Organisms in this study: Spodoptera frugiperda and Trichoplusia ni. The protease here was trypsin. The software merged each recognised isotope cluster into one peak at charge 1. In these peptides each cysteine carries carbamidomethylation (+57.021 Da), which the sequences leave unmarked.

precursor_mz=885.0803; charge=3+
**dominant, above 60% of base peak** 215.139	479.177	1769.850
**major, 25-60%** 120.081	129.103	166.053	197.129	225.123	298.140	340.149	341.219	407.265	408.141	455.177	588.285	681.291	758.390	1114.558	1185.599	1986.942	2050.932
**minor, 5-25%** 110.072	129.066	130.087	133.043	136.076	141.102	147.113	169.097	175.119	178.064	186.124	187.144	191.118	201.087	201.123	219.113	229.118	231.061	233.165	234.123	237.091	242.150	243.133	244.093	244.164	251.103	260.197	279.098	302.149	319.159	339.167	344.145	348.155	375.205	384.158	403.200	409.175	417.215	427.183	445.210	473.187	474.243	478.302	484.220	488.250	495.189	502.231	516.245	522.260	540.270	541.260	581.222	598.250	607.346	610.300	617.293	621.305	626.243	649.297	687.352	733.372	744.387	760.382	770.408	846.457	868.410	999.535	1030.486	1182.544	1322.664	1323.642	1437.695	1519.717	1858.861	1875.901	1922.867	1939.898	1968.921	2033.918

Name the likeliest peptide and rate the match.
#1 ELDDIQNEIM[+15.9949]NHADLQAVNANNR (99%)

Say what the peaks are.
110.072 imm. H; 175.119 y1; 215.139 a2; 225.123 b2-H2O; 243.133 b2; 340.149 b3-H2O; 344.145 LDD internal; 403.200 y3; 455.177 b4-H2O; 473.187 b4; 474.243 y4; 588.285 y5; 687.352 y6; 758.390 y7; 999.535 y9; 1114.558 y10; 1185.599 y11; 1322.664 y12; 1875.901 y17-CH4SO; 1922.867 y17-NH3; 1939.898 y17; 2050.932 y18-NH3

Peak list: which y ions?
y1, y3, y4, y5, y6, y7, y9, y10, y11, y12 and y17.

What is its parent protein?
Uncharacterized protein LOC118272481 isoform X1 (LOC118272481, A0A9R0DLL1, Spodoptera frugiperda), residues 731 to 753 (shared; other genes: 1).